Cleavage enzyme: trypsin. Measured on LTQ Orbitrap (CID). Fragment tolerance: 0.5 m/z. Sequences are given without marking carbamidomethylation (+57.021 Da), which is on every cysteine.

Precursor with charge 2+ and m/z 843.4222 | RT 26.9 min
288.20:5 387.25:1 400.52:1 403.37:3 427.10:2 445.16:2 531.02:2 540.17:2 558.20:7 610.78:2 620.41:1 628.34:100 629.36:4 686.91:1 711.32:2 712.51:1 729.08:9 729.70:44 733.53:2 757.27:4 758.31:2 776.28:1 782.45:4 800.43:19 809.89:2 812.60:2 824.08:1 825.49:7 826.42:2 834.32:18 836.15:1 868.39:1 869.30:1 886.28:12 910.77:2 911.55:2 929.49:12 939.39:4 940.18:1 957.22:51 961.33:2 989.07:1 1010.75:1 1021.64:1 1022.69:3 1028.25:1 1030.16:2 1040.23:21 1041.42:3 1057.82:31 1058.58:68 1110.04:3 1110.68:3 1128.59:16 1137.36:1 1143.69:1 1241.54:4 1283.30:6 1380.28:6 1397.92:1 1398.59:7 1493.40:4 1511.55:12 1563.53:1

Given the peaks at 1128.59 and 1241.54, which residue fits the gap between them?
The step is 112.95; leucine or isoleucine (L/I) has residue mass 113.08 and matches it.

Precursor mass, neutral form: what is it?
It is 1684.830 Da, since (m/z − 1.00728) × 2 gives that value.

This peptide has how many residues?
Length: 15 residues.

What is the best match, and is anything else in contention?
  SDIEIAQEATPQDIR - very strong

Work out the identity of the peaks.
403.37: y3
558.20: b5
628.34: y5
711.32: y6-H2O
712.51: y6-H2O iso1
729.70: y6
757.27: b7
758.31: b7 iso1
782.45: y7-H2O
800.43: y7
834.32: precursor-H2O²⁺
886.28: b8
911.55: y8-H2O
929.49: y8
939.39: b9-H2O
957.22: b9
1040.23: b10-H2O or y9-NH3
1057.82: y9
1058.58: b10
1110.68: y10-H2O
1128.59: y10
1241.54: y11
1398.59: b13
1511.55: b14

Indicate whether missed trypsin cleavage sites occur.
Missed cleavages: none.